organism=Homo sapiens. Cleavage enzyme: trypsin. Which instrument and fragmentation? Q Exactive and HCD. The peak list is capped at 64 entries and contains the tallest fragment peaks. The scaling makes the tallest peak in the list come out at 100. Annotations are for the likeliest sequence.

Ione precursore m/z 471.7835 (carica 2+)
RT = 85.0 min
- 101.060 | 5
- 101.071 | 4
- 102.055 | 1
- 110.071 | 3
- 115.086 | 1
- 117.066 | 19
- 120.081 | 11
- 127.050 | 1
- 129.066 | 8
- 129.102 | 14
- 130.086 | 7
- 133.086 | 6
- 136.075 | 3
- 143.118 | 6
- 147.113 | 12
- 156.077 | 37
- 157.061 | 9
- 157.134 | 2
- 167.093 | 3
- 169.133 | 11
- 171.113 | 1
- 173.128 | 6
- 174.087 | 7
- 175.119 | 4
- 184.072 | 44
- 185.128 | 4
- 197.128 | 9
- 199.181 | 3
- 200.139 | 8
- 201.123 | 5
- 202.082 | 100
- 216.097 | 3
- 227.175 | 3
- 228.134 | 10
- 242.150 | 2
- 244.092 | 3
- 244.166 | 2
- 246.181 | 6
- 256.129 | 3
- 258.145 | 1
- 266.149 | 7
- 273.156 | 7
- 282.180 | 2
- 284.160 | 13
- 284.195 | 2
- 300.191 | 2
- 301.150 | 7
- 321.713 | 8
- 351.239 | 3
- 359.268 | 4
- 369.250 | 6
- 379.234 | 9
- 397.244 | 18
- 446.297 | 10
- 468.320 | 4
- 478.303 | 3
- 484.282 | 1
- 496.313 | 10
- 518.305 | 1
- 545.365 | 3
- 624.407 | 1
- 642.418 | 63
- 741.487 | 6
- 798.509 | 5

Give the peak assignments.
- 117.066: a1+
- 129.102: y1-H2O+
- 130.086: y1-NH3+
- 147.113: y1+
- 169.133: int VP-CO
- 173.128: int SL-CO
- 174.087: a2+
- 184.072: b2-H2O+
- 197.128: int VP
- 201.123: int SL
- 202.082: b2+
- 246.181: y2+
- 266.149: int PVS-H2O
- 273.156: a3+
- 282.180: int VSL-H2O
- 284.160: int PVS
- 300.191: int VSL
- 301.150: b3+
- 321.713: y6++
- 359.268: y3+
- 397.244: int PVSL
- 446.297: y4+
- 496.313: int PVSLV
- 545.365: y5+
- 624.407: y6-H2O+
- 642.418: y6+
- 741.487: y7+
- 798.509: y8+

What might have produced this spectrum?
{"(cam)-SGVPVSLVK": 0.90}

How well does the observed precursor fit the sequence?
Theory gives m/z 471.7846; the error is then -2.3 ppm.

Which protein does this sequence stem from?
BPI fold-containing family B member 1 (BPIFB1, Q8TDL5), residues 444 to 452.